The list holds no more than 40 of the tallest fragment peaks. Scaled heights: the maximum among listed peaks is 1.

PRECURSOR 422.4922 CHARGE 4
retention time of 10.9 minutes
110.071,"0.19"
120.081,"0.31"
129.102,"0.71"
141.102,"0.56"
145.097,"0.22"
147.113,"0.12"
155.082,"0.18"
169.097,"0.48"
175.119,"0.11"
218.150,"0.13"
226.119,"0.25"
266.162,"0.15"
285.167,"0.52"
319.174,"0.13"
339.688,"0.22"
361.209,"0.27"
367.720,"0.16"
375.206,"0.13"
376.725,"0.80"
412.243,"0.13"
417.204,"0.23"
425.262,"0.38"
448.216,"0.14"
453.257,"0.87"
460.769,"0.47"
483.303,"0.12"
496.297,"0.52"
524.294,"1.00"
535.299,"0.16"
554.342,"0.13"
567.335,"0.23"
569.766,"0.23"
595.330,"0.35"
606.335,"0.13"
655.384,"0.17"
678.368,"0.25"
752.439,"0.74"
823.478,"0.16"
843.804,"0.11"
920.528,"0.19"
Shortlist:
- RGAPAAATAPAPTAHKAK [99%]
Calculated mass: 1685.9325 Da; Precursor error: +4.2 ppm; Bond coverage: 12 of 17; Protein match: Histone H1.10 (H1-10, Q92522); Organism: Homo sapiens; Observed mass: 1685.940 Da
Peak annotations: 110.071 [imm(H)], 129.102 [y1-H2O], 141.102 [int AP-CO], 147.113 [y1], 169.097 [int AP], 218.150 [y2], 226.119 [int GAP], 266.162 [int HK], 285.167 [b3], 339.688 [b8-H2O^2], 367.720 [y7-H2O^2], 375.206 [b9-H2O^2], 376.725 [y7^2], 412.243 [y8^2], 425.262 [a5], 453.257 [b5], 460.769 [y9^2], 483.303 [y4], 496.297 [a6], 524.294 [b6], 535.299 [int PTAHK], 554.342 [y5], 567.335 [a7], 595.330 [b7], 606.335 [int PTAHKA], 655.384 [y6], 678.368 [b8-H2O], 752.439 [y7], 823.478 [y8], 920.528 [y9]

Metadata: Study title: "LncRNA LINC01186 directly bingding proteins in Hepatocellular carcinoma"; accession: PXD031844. Sample species: Homo sapiens. Cleavage enzyme: trypsin. Acquired on Orbitrap Fusion with HCD.